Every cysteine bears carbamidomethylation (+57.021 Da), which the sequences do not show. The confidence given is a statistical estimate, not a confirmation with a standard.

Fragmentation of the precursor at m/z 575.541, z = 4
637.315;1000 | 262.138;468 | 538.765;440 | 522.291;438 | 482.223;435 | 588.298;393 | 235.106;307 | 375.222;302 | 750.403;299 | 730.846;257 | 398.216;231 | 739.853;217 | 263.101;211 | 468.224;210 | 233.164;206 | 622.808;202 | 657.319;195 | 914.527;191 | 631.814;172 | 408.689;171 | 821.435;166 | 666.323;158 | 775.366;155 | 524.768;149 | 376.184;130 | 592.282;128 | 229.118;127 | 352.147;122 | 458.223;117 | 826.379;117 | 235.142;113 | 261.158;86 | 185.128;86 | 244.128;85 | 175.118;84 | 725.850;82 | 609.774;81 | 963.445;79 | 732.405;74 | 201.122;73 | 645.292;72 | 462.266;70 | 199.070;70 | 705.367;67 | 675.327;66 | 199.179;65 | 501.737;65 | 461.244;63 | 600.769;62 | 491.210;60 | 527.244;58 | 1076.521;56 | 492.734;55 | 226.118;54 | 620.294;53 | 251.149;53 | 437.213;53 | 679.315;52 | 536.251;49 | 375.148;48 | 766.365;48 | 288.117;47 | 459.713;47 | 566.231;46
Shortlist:
1. FIHGENQHLVSSEAIDFLDK 99%
Monoisotopic mass: 2298.1281 Da
Explained intensity: 74%
Bonds covered: 14 of 19
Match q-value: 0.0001
Measured neutral mass: 2298.135 Da
Order taken from the database: F1-I2, G4-Q7, D19-K20
Ion assignments:
637.315;1000 [y5] | 262.138;468 [y2] | 538.765;440 [b9(2+)] | 522.291;438 [y4] | 482.223;435 [b8(2+)] | 588.298;393 [b10(2+)] | 235.106;307 [int(DF-CO)] | 375.222;302 [y3] | 750.403;299 [y6] | 730.846;257 [b13-H2O(2+)] | 398.216;231 [b3] | 739.853;217 [b13(2+)] | 263.101;211 [int(DF)] | 468.224;210 [n/a] | 233.164;206 [a2] | 622.808;202 [b11-H2O(2+)] | 657.319;195 [n/a] | 914.527;191 [n/a] | 631.814;172 [b11(2+)] | 408.689;171 [n/a] | 821.435;166 [y7] | 666.323;158 [b12-H2O(2+)] | 775.366;155 [b14(2+)] | 524.768;149 [n/a] | 376.184;130 [int(IDF)] | 592.282;128 [n/a] | 229.118;127 [int(ID)] | 352.147;122 [n/a] | 458.223;117 [n/a] | 826.379;117 [b7] | 235.142;113 [n/a] | 261.158;86 [b2] | 185.128;86 [int(AI)] | 244.128;85 [y2-H2O] | 175.118;84 [n/a] | 725.850;82 [n/a] | 609.774;81 [n/a] | 963.445;79 [b8] | 732.405;74 [n/a] | 201.122;73 [int(ID-CO)] | 645.292;72 [n/a] | 462.266;70 [n/a] | 199.070;70 [n/a] | 705.367;67 [n/a] | 675.327;66 [b12(2+)] | 199.179;65 [n/a] | 501.737;65 [n/a] | 461.244;63 [n/a] | 600.769;62 [n/a] | 491.210;60 [int(DFLD)] | 527.244;58 [n/a] | 1076.521;56 [b9] | 492.734;55 [n/a] | 226.118;54 [n/a] | 620.294;53 [y5-NH3] | 251.149;53 [int(IH)] | 437.213;53 [int(IHGE)] | 679.315;52 [n/a] | 536.251;49 [n/a] | 375.148;48 [int(SSEA)] | 766.365;48 [b14-H2O(2+)] | 288.117;47 [int(SEA)] | 459.713;47 [n/a] | 566.231;46 [n/a]

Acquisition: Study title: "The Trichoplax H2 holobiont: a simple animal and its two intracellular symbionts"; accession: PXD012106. Sample organism: Trichoplax sp. H2. Experimental condition: material: whole animals. Proteolytic enzyme: trypsin. The instrument in this experiment was Q Exactive; ions were fragmented by HCD.